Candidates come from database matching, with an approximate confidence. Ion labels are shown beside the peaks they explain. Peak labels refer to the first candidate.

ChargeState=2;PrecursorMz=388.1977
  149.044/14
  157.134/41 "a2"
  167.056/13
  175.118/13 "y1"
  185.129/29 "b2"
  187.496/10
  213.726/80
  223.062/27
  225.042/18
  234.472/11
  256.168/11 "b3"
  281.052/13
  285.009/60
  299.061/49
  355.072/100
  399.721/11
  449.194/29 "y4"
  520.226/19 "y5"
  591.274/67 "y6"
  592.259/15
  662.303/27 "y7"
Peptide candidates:
1. LAAAGC[Carbamidomethyl]GR: 0.99
Precursor error: +0.2 ppm
Cleavages seen: 5 of 7
Neutral mass: 774.381 Da
Residues whose order the peaks leave open: G5-G7

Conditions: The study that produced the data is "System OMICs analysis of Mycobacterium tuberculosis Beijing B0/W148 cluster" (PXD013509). Organism(s): Mycobacterium tuberculosis. Sample details: material: cells; medium: Middlebrook 7H9 with OADC; extract: whole-cell lysate, in-gel trypsin digest. Enzyme: trypsin. The mass spectrometer was Q Exactive.